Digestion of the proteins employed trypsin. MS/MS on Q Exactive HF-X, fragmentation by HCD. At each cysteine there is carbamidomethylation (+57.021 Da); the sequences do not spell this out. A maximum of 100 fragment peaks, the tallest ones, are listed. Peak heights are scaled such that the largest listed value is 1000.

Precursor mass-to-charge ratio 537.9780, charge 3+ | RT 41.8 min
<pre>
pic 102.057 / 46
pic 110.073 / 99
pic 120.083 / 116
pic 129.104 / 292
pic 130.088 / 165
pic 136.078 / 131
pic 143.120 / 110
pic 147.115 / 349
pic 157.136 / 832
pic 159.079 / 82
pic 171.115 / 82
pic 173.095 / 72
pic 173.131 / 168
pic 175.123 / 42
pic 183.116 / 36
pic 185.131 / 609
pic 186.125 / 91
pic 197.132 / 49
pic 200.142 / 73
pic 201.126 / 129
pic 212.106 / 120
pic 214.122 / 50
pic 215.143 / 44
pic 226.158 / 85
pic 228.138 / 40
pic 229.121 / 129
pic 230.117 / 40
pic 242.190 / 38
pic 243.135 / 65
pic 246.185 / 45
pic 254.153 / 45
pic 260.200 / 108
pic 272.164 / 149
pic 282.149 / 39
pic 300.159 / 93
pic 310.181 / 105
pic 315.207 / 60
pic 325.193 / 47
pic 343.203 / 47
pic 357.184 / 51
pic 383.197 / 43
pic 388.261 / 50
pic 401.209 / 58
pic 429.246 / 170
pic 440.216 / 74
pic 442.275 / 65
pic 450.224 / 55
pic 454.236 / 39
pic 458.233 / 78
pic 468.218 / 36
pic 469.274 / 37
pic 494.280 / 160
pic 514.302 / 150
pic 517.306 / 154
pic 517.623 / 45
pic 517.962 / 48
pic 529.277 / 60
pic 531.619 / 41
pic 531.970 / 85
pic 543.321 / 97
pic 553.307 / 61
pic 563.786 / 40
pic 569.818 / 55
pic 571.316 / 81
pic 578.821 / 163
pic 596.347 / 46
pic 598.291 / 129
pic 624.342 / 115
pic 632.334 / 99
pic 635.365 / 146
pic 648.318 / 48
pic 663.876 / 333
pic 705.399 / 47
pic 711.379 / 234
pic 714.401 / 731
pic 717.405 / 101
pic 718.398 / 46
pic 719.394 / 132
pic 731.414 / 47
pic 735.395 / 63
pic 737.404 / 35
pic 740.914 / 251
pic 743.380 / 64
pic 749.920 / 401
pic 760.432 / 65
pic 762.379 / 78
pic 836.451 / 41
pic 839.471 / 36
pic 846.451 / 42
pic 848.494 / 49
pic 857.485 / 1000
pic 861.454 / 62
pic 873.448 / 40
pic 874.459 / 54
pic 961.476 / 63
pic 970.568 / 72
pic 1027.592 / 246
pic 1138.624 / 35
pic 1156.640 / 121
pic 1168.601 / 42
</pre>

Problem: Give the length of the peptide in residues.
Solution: Peptide length = 15 residues.

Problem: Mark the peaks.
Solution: {"y1 +K": 147.12, "y2 +I": 260.20, "y3 +Q": 388.26, "y4 +E": 517.31, "y5 +D": 632.33, "y6 +K": 760.43, "y7 +P": 857.49, "y7²⁺": 429.25, "y8 +L": 970.57, "y9 +G": 1027.59, "y9²⁺": 514.30, "y10 +E": 1156.64, "y10²⁺": 578.82, "y11²⁺ +L": 635.37, "y12²⁺ +G": 663.88, "y13²⁺ +T": 714.40, "y14²⁺ +A": 749.92, "b2 +IA": 185.13, "b4 +TG": 343.20, "y1-H2O": 129.10, "y1-NH3": 130.09, "y2-H2O": 242.19, "y7-H2O": 839.47, "y10-H2O": 1138.62, "y10-H2O²⁺": 569.82, "y13-H2O²⁺": 705.40, "y14-H2O²⁺": 740.91, "b4-H2O": 325.19, "b7-H2O": 624.34, "a2": 157.14, "a4": 315.21, "precursor-H2O³⁺": 531.97, "internal GL-CO": 143.12, "internal TG": 159.08, "internal GL": 171.12, "internal AT": 173.10, "internal ATG-H2O": 212.11, "internal LE-CO": 215.14, "internal PK": 226.16, "internal ATG": 230.12, "internal LE": 243.14, "internal TGL-H2O": 254.15, "internal TGL": 272.16, "internal GLE-H2O": 282.15, "internal GLE": 300.16, "internal GLEG": 357.18, "internal TGLE": 401.21, "internal PKDEQ": 598.29, "internal PKDEQI": 711.38, "immonium E": 102.06}

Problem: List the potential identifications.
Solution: {"IATGLEGLPKDEQIK": "near certain"}